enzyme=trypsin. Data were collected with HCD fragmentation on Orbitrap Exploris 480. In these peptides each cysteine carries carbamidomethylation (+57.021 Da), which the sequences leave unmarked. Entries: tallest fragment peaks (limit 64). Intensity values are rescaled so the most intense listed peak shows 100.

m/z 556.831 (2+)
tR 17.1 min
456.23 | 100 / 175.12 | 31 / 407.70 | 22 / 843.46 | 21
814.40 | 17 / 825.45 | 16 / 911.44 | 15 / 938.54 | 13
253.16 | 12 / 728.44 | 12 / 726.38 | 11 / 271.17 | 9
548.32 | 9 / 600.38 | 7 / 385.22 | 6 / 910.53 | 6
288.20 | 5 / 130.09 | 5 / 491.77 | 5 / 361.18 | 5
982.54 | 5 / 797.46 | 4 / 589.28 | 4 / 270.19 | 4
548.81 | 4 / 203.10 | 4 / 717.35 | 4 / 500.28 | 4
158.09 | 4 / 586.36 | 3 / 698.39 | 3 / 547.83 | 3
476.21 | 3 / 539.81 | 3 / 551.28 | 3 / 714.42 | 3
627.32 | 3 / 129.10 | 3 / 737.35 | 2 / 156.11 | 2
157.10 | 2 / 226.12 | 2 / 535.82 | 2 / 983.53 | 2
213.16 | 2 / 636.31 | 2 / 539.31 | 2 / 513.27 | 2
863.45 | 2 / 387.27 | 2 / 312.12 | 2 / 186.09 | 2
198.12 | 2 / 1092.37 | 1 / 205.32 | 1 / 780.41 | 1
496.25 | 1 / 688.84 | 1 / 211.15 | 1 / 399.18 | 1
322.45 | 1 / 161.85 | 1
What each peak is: y1 = 175.12, y2 = 288.20, y3 = 387.27, y6 = 600.38, y7 = 728.44, y8 = 843.46, y9^2 = 500.28, b2 = 270.19, b3 = 385.22, b4 = 513.27, b6 = 627.32, b7 = 726.38, b8 = 825.45, b9 = 938.54, y1-17 = 158.09, y2-17 = 271.17, y9-17 = 982.54, y9-17^2 = 491.77, b2-17 = 253.16, b4-17 = 496.25, a7 = 698.39, a8 = 797.46, precursor-18^2 = 547.83, internal GV-28 = 129.10, internal GV = 157.10, internal QG = 186.09, internal VL = 213.16
Candidate sequences: {"LRDQGGVVLR": 0.99}
PTMs: none
Chemical formula: C47H85N17O14
Calculated mass: 1111.6462 Da
Taxon: Homo sapiens
Precursor neutral mass: 1111.647 Da
Order not fixed by the main ion series: none